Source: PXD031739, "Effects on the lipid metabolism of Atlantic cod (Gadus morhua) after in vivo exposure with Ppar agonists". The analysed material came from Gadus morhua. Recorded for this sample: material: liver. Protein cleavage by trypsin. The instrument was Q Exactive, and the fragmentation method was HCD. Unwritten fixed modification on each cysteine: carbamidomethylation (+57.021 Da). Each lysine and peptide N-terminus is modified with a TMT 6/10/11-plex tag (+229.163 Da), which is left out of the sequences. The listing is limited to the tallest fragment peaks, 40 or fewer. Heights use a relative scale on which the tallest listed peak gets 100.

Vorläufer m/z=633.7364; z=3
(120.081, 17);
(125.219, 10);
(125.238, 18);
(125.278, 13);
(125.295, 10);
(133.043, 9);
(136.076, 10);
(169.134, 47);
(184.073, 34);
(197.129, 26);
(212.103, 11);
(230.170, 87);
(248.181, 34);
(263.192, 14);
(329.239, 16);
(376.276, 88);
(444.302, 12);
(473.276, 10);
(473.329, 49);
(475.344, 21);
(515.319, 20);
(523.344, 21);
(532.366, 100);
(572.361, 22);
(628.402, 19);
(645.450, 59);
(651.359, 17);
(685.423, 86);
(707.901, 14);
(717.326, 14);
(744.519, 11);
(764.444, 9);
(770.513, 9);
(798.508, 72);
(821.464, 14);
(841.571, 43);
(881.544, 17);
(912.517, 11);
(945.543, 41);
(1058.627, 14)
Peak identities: 376.276 is y1 +K, 475.344 is y2 +V, 532.366 is y3 +G, 645.450 is y4 +L, 744.519 is y5 +V, 841.571 is y6 +P, 329.239 is b1 +V, 515.319 is b2 +W, 628.402 is b3 +L, 685.423 is b4 +G, 798.508 is b5 +I, 945.543 is b6 +M(+15.99), 1058.627 is b7 +L, 881.544 is b6-CH4SO, 770.513 is a5, 169.134 is internal-PV-CO, 197.129 is internal-PV, 230.170 is whole tag
What it could be:
1) VWLGIM(+15.99)LPVLGVK (confidence 0.99)
Formula: C86[13C]8H157N17[15N]2O19S
Calculated mass: 1898.1833 Da
Mass error: +2.1 ppm
Matched intensity: 68%
Bonds covered: 12 of 12
Neutral mass: 1898.187 Da
Residues whose order the peaks leave open: none